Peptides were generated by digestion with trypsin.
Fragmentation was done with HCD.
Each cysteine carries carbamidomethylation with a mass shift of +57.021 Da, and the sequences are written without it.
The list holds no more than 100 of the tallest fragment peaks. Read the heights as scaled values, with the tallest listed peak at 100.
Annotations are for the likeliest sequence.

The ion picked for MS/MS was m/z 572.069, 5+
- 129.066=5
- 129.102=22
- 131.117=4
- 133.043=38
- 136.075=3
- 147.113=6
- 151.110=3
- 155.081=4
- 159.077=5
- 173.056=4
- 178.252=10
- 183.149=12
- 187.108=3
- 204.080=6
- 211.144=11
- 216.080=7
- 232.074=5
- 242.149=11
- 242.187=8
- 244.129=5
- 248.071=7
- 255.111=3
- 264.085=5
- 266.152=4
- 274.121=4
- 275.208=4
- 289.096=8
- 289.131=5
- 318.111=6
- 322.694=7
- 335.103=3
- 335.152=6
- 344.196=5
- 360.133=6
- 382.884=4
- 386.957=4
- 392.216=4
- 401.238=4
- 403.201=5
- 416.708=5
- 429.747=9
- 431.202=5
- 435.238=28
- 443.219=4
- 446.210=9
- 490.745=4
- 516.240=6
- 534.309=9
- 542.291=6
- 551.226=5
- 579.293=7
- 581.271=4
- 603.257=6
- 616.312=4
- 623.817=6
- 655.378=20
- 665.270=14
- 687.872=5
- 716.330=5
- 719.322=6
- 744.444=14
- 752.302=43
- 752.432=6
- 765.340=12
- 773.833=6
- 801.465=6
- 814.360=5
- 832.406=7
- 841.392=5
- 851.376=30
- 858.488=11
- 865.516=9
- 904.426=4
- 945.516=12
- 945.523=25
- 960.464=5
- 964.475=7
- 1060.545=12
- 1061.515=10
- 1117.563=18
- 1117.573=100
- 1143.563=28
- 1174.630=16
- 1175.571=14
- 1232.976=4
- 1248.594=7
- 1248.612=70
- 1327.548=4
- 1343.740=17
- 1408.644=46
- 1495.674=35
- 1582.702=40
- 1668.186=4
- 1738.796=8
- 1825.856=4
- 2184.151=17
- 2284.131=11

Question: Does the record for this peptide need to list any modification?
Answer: Modifications to report: none.

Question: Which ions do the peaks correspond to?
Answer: 129.102: y1-H2O, 133.043: immonium C(cam), 147.113: y1, 242.187: b2, 244.129: int(SGV), 275.208: y2, 289.096: int(CAG), 318.111: int(DAM), 335.103: int(SSC), 360.133: int(CAGA), 401.238: y7^2, 416.708: b7^2, 429.747: y8^2, 435.238: y3, 443.219: b8-H2O^2, 446.210: int(KDAM), 534.309: y4, 716.330: b15-NH3^2, 744.444: y6, 801.465: y7, 832.406: b7, 841.392: y16^2, 858.488: y8, 945.516: y9, 960.464: b9, 1060.545: y10, 1117.563: y11, 1175.571: b12, 1248.612: y12, 1408.644: y13, 1495.674: y14, 1582.702: y15, 1738.796: y17

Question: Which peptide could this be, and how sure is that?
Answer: IKDAMICAGASGVSSCMGDSGGPLVCKK (0.98)

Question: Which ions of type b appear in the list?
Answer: b2, b7, b9 and b12.

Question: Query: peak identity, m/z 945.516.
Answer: That's y9 at m/z 945.516, in other words the last 9 residues (SGGPLVCKK), charge 1+.

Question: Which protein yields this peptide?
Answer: Chymotrypsinogen A (P00766, Bos taurus), residues 176 to 203; it is shared, with other genes numbering 1.

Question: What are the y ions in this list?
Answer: y1, y2, y3, y4, y6, y7, y8, y9, y10, y11, y12, y13, y14, y15, y16 and y17.